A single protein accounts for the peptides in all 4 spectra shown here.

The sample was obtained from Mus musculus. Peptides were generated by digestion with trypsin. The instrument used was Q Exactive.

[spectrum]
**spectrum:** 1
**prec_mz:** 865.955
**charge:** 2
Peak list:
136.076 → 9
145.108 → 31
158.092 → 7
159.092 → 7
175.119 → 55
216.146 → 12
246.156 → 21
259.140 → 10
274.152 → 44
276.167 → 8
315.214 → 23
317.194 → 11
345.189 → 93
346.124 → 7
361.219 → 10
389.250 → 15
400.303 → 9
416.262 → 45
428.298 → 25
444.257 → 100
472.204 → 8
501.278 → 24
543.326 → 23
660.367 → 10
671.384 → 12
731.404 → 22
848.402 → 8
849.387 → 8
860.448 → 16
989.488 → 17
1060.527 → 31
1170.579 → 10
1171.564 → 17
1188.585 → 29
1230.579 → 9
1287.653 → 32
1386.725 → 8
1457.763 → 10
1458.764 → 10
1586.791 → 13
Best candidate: (+144.10)-EAVVQAEEAAAEITR
Confidence: confident, 99%
Assigned peaks: 175.12 y1; 276.17 y2; 389.25 y3; 660.37 y6; 731.40 y7; 860.45 y8; 989.49 y9; 1060.53 y10; 1188.59 y11; 1287.65 y12; 1386.73 y13; 1457.76 y14; 274.15 b1; 345.19 b2; 444.26 b3; 543.33 b4; 671.38 b5; 158.09 y1-NH3; 259.14 y2-NH3; 1170.58 y11-H2O; 1171.56 y11-NH3; 246.16 a1; 317.19 a2; 416.26 a3; 145.11 tag ion; 1458.76 y14+i

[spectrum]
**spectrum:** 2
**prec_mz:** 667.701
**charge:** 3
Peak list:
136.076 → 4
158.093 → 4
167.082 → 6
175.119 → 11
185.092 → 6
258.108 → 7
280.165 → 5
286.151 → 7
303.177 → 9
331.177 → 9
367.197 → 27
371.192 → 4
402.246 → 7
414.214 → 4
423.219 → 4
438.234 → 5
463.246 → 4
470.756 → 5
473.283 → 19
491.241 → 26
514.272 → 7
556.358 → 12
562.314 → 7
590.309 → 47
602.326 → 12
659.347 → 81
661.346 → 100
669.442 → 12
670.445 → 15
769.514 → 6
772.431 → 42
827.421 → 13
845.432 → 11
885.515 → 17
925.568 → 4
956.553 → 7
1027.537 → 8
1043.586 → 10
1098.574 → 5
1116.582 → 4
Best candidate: (+144.10)-MSQVAPSLSALIGEAVGAR
Confidence: confident, 99%
Assigned peaks: 175.12 y1; 303.18 y3; 402.25 y4; 473.28 y5; 602.33 y6; 659.35 y7; 772.43 y8; 885.52 y9; 956.55 y10; 1043.59 y11; 491.24 b3; 590.31 b4; 661.35 b5; 845.43 b7; 1116.58 b10; 158.09 y1-NH3; 286.15 y3-NH3; 827.42 b7-H2O; 1027.54 b9-H2O; 1098.57 b10-H2O; 463.25 a3; 562.31 a4; 167.08 internal PS-H2O; 185.09 internal PS; 258.11 internal GEA; 371.19 internal IGEA

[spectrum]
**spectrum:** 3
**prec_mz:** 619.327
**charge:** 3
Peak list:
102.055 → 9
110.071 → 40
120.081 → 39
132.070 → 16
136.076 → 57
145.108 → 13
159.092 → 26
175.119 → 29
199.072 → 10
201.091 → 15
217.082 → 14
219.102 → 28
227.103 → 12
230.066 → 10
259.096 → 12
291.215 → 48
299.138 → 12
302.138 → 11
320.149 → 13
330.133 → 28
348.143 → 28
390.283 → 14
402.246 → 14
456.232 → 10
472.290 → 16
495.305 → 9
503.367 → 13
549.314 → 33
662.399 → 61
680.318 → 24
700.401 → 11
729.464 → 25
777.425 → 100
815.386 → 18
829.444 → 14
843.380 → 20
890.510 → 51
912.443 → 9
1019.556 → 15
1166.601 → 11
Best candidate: (+144.10)-EWYGYHFPELVK(+144.10)
Confidence: confident, 99%
Assigned peaks: 291.22 y1; 390.28 y2; 503.37 y3; 729.46 y5; 680.32 b4; 843.38 b5; 815.39 a5; 102.06 E immonium; 110.07 H immonium; 120.08 F immonium; 136.08 Y immonium; 159.09 W immonium; 145.11 tag ion

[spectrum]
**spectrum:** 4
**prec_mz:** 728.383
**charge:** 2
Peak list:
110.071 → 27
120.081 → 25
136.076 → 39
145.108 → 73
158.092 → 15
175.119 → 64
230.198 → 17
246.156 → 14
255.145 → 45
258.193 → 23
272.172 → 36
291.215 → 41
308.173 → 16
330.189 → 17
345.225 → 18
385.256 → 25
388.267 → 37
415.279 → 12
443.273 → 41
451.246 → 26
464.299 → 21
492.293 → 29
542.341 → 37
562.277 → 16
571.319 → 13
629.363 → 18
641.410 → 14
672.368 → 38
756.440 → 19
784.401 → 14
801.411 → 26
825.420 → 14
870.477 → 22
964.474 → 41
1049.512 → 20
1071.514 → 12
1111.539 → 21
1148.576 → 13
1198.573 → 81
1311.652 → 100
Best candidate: (+144.10)-LSFYETGEIPR
Confidence: confident, 99%
Assigned peaks: 175.12 y1; 272.17 y2; 385.26 y3; 571.32 y5; 672.37 y6; 801.41 y7; 964.47 y8; 1111.54 y9; 1198.57 y10; 258.19 b1; 345.23 b2; 492.29 b3; 784.40 b5; 1071.51 b8; 158.09 y1-NH3; 255.15 y2-NH3; 230.20 a1; 464.30 a3; 120.08 F immonium; 136.08 Y immonium; 145.11 tag ion

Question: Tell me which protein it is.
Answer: Nucleolar protein 56 (Nop56, Q9D6Z1).

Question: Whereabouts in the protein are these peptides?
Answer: EWYGYHFPELVK (191-202), MSQVAPSLSALIGEAVGAR (289-307), LSFYETGEIPR (405-415), EAVVQAEEAAAEITR (423-437).

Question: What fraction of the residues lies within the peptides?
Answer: 57 of its 580 residues (10%).